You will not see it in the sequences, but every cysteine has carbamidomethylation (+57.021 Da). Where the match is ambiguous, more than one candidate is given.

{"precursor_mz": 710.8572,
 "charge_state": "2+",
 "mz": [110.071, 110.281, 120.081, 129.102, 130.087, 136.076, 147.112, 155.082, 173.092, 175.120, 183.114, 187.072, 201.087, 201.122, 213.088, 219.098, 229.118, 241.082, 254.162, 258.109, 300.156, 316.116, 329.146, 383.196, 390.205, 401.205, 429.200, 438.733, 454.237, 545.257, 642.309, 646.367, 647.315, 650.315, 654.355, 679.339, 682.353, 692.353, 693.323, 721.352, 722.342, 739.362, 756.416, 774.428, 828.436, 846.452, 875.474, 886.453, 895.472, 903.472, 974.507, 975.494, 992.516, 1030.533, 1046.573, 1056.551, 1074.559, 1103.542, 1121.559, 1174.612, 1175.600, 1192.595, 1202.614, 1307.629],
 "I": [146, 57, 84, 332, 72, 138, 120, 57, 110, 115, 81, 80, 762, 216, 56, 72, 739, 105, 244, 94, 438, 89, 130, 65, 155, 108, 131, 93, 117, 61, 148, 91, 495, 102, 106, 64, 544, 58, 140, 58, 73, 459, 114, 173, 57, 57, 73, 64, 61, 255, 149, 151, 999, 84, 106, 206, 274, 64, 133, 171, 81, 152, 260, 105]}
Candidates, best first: {"LDAEPRPPPTQEA": "99%"}
Calculated monoisotopic mass: 1419.6994 Da; Precursor error: +0.3 ppm; Share of listed intensity explained: 67%; Bond coverage: 10 of 12; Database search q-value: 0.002; Source protein: Phenylalanine--tRNA ligase alpha subunit (FARSA, Q9Y285); Position in protein: 495-507; Neutral mass: 1419.700 Da; Cleavage: one end was not made by the enzyme
Interpreted peaks: 187.072 is int. DA | 201.087 is y2-H2O | 201.122 is a2 | 219.098 is y2 | 229.118 is b2 | 254.162 is int. PR | 258.109 is int. QE | 300.156 is b3 | 316.116 is int. DAE | 329.146 is y3-H2O | 390.205 is b7²⁺ | 401.205 is a4 | 429.200 is b4 | 438.733 is b8²⁺ | 545.257 is y5 | 642.309 is y6 | 646.367 is int. PRPPPT | 650.315 is int. PPPTQE | 654.355 is a6 | 682.353 is b6 | 721.352 is y7-H2O | 722.342 is y7-NH3 | 739.362 is y7 | 895.472 is y8 | 974.507 is y9-H2O | 975.494 is y9-NH3 | 992.516 is y9 | 1056.551 is b10-H2O | 1074.559 is b10 | 1103.542 is y10-H2O | 1121.559 is y10 | 1192.595 is y11 | 1202.614 is b11 | 1307.629 is y12

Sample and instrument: Species of origin: Homo sapiens. Sample conditions: material: integrin adhesion complexes from keratinocytes; time: 72 h culture; extract: DTBP-crosslinked integrin adhesion complex isolation, in-gel trypsin digestion. Peptides were produced with trypsin as the protease. The instrument used was Q Exactive HF.